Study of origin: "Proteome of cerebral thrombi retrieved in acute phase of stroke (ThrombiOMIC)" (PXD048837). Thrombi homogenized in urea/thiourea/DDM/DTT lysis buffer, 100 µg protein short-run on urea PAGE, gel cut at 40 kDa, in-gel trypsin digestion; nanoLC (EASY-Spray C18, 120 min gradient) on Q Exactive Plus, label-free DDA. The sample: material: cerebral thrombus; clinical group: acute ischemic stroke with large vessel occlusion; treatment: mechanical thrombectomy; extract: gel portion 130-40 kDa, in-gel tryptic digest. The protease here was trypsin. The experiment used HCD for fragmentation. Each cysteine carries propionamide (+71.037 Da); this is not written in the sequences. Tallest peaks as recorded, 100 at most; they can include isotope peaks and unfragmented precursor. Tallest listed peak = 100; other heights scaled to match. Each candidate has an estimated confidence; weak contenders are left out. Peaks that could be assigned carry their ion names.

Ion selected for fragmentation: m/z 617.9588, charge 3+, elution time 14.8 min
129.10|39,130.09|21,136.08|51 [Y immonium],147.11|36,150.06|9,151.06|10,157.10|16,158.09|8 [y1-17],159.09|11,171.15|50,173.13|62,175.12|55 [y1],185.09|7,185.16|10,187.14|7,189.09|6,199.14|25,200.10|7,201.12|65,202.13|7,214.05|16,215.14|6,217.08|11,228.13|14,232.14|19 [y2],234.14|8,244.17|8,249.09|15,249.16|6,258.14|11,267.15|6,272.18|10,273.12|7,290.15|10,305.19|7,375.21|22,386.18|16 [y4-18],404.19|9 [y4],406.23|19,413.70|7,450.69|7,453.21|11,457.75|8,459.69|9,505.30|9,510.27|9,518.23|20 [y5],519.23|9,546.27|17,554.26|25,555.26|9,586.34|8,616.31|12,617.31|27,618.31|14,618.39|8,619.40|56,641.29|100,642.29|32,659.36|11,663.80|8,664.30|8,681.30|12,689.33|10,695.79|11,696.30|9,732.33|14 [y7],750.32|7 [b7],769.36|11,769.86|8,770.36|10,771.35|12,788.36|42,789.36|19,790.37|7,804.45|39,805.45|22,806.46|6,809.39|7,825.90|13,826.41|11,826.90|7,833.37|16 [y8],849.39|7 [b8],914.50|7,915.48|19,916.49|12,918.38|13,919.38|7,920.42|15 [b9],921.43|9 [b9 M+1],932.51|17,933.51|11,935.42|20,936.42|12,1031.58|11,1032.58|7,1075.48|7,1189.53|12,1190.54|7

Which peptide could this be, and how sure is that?
ASYFGHSVAVTDVNGDGR
ID confidence: near certain, 99%

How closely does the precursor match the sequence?
Error -0.1 ppm vs. calculated m/z 617.9589.

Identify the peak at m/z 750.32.
At m/z 750.32 the ion is b7, which denotes the first 7 residues (ASYFGHS), charge 1+.

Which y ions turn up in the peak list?
y1, y2, y4, y5, y7 and y8.